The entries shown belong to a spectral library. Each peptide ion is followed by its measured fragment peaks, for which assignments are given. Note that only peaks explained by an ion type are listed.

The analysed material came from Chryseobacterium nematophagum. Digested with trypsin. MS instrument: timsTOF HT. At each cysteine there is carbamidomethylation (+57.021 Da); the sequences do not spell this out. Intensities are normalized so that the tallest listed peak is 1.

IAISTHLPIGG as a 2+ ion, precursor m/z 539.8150
moz: 326.1471 h: 0.18 annotation: internal STH
moz: 343.1971 h: 0.24 annotation: y4
moz: 352.1958 h: 0.09 annotation: internal THL
moz: 417.2500 h: 0.12 annotation: b8^2
moz: 439.2317 h: 0.56 annotation: internal ISTH
moz: 593.3402 h: 0.16 annotation: y6
moz: 595.3597 h: 0.14 annotation: a6
moz: 623.3534 h: 1.00 annotation: b6
moz: 694.3892 h: 0.11 annotation: y7
moz: 736.4363 h: 0.79 annotation: b7
moz: 781.4153 h: 0.37 annotation: y8
moz: 833.4963 h: 0.27 annotation: b8
moz: 894.5067 h: 0.45 annotation: y9
moz: 946.5641 h: 0.17 annotation: b9
moz: 965.5477 h: 0.45 annotation: y10
Assignment confidence: 99%

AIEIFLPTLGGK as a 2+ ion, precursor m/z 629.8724
moz: 261.1569 h: 0.11 annotation: y3
moz: 314.1698 h: 0.18 annotation: b3
moz: 374.2412 h: 0.15 annotation: y4
moz: 475.2900 h: 0.06 annotation: y5
moz: 572.3414 h: 0.89 annotation: y6
moz: 574.3288 h: 0.07 annotation: b5
moz: 685.4235 h: 0.31 annotation: y7
moz: 832.4937 h: 1.00 annotation: y8
moz: 945.5755 h: 0.19 annotation: y9
moz: 1074.6130 h: 0.28 annotation: y10
Assignment confidence: 99%

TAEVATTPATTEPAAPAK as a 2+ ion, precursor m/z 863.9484
moz: 302.1360 h: 0.24 annotation: b3
moz: 315.2007 h: 0.17 annotation: y3
moz: 401.2039 h: 0.28 annotation: b4
moz: 554.3301 h: 0.34 annotation: y6
moz: 628.3291 h: 0.14 annotation: y13^2
moz: 656.3267 h: 0.66 annotation: b7-H2O
moz: 683.3734 h: 0.09 annotation: y7
moz: 784.4214 h: 0.12 annotation: y8
moz: 804.9156 h: 0.06 annotation: y17-NH3^2
moz: 1053.5587 h: 1.00 annotation: y11
moz: 1154.6077 h: 0.10 annotation: y12
moz: 1155.5608 h: 0.13 annotation: b12-H2O
moz: 1255.6625 h: 0.09 annotation: y13
moz: 1308.6813 h: 0.82 annotation: y14-H2O
moz: 1326.6920 h: 0.10 annotation: y14
moz: 1394.6852 h: 0.09 annotation: b15-H2O
moz: 1407.7513 h: 0.77 annotation: y15-H2O
moz: 1536.7981 h: 0.35 annotation: y16-H2O
moz: 1726.8833 h: 0.30 annotation: precursor
Assignment confidence: 99%

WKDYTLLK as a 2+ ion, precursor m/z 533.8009
moz: 279.0988 h: 0.05 annotation: internal DY
moz: 298.1526 h: 0.07 annotation: b2-NH3
moz: 362.1347 h: 0.18 annotation: internal DYT-H2O
moz: 380.1432 h: 0.18 annotation: internal DYT
moz: 430.2114 h: 0.05 annotation: b3
moz: 440.7590 h: 0.08 annotation: y7^2
moz: 474.3305 h: 0.07 annotation: y4
moz: 525.2892 h: 0.06 annotation: precursor-NH3^2
moz: 637.3912 h: 0.16 annotation: y5
moz: 677.2967 h: 0.10 annotation: b5-NH3
moz: 734.4020 h: 0.06 annotation: y6-H2O
moz: 752.4171 h: 1.00 annotation: y6
moz: 779.4106 h: 0.05 annotation: a6
moz: 789.3851 h: 0.06 annotation: b6-H2O
moz: 807.4052 h: 0.19 annotation: b6
moz: 880.5145 h: 0.86 annotation: y7
moz: 920.4895 h: 0.06 annotation: b7
Assignment confidence: 99%